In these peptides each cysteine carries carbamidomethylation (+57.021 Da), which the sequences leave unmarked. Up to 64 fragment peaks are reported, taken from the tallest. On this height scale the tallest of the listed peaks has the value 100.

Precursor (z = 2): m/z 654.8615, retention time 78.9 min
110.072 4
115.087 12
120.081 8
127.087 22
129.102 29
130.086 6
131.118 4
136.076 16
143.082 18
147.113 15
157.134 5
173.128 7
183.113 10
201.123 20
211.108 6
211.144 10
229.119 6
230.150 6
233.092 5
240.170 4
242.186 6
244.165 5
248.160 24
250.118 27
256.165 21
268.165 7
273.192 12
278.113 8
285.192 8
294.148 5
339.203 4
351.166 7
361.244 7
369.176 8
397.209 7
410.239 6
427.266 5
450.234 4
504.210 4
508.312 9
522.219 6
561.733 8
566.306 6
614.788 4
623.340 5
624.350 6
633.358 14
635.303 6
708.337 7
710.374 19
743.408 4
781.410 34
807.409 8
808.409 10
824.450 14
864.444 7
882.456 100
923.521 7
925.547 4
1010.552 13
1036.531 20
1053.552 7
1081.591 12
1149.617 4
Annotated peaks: immonium F = 120.08, y1-18 = 129.10, y1-17 = 130.09, y1 = 147.11, y2-18 = 230.15, y2 = 248.16, y3 = 361.24, b4-17 = 410.24, b4 = 427.27, y4 = 508.31, y5 = 623.34, y6 = 710.37, y7 = 781.41, y8-18 = 864.44, y8 = 882.46, y9 = 1010.55
Likeliest peptide: [Carbamyl]-AALKTASDFITK
ID confidence: tentative, 55%
Other contenders: AALK[Carbamyl]TASDFITK - tentative, 40%
Positional isomers that this scan does not fully resolve.
From protein: Gelsolin (GSN, P06396)
Protein positions: 357-368
Organism: Homo sapiens

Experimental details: The sample analysed here came from Homo sapiens. The sample: extract: depleted plasma, basic reversed-phase peptide fraction; fraction: 1. enzyme=trypsin. Precursor fragmentation: HCD.